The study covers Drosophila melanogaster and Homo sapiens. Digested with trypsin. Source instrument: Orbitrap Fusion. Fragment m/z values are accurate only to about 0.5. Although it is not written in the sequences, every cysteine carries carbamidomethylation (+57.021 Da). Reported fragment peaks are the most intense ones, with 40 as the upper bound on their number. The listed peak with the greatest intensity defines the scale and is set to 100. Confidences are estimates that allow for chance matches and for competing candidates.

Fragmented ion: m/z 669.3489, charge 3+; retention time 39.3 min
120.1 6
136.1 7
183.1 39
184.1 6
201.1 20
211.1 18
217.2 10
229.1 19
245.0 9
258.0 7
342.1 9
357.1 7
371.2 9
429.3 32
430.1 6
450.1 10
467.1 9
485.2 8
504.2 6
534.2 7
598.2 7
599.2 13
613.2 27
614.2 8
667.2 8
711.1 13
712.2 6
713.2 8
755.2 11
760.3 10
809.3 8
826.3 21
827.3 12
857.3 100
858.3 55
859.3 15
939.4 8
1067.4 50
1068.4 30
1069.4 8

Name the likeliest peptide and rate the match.
DLIEQVGAIPLPFYGMDK - 0.99

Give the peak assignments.
y4 = 450.1 | y5 = 613.2 | y6 = 760.3 | y7 = 857.3 | y7^2+ = 429.3 | y9 = 1067.4 | y9^2+ = 534.2 | b2 = 229.1 | b3 = 342.1 | b5 = 599.2 | b7 = 755.2 | b8 = 826.3 | b9 = 939.4 | y2-NH3 = 245.0 | b2-H2O = 211.1 | b8-NH3 = 809.3 | a2 = 201.1 | immonium F = 120.1 | immonium Y = 136.1 | y5 isotope = 614.2 | b8 isotope = 827.3 | y7 isotope = 858.3 | y9 isotope = 1068.4

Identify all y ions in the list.
y4, y5, y6, y7 and y9.

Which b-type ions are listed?
b2, b3, b5, b7, b8 and b9.